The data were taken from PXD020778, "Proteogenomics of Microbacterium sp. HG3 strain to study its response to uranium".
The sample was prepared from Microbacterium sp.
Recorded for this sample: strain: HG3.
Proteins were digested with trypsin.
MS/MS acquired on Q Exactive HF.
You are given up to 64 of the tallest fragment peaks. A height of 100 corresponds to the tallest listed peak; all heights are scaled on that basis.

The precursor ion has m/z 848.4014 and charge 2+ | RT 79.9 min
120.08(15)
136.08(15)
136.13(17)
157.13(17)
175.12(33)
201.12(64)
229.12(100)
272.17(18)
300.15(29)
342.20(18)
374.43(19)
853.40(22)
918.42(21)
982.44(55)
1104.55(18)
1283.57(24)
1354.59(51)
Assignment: EVIADSVETVM[Oxidation]MAER [tentative, 50%]; alternatively EVIADSVETVMM[Oxidation]AER [tentative, 40%]
The site of the modification is ambiguous.
Annotated peaks, assuming the first:
175.12  y1
201.12  a2
229.12  b2
300.15  internal IAD
342.20  b3
853.40  y7
982.44  y8
1283.57  y11
1354.59  y12